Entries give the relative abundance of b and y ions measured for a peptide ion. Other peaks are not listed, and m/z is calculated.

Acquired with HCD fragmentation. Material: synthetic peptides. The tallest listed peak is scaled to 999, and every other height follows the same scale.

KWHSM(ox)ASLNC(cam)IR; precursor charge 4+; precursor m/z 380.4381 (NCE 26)
158.094 87 b2^2
175.119 999 y1
224.620 44 y3^2
288.203 451 y2
338.184 23 y5^2
343.658 89 b5^2
379.176 194 b6^2
422.692 596 b7^2
448.234 656 y3
452.240 132 b3
479.234 163 b8^2
536.256 95 b9^2
539.273 167 b4
562.277 183 y4
844.377 68 b7

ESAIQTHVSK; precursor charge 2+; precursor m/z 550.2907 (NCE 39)
147.113 439 y1
217.082 291 b2
234.145 649 y2
288.119 444 b3
333.213 479 y3
350.193 60 y6^2
401.203 56 b4
406.735 122 y7^2
442.253 73 y8^2
470.272 634 y4
485.769 51 y9^2
571.320 859 y5
699.378 999 y6
812.462 467 y7
883.500 288 y8
970.532 76 y9

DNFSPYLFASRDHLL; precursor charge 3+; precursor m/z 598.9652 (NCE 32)
132.102 11 y1
230.077 999 b2
245.186 96 y2
377.146 134 b3
382.245 47 y3
406.225 10 y7^2
464.178 44 b4
479.759 52 y8^2
497.272 23 y4
536.301 100 y9^2
617.833 131 y10^2
653.373 49 y5
666.359 676 y11^2
709.875 273 y12^2
740.405 213 y6
783.409 71 y13^2
811.442 397 y7
958.510 695 y8
1071.595 367 y9
1234.658 122 y10
1331.711 46 y11

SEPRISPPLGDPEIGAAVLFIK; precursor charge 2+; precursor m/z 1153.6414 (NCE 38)
147.113 213 y1
217.082 43 b2
260.197 218 y2
407.265 210 y3
470.236 80 b4
520.349 154 y4
575.299 47 b11^2
583.320 67 b5
623.825 55 b12^2
665.374 30 y13^2
670.352 261 b6
688.346 255 b13^2
690.455 31 y6
744.888 99 b14^2
773.399 167 b15^2
808.918 139 b16^2
818.513 46 y8
844.436 134 b17^2
893.970 29 b18^2
977.541 132 b9
1034.563 95 b10
1045.604 25 y20^2
1149.590 999 b11
1157.693 55 y11
1375.685 168 b13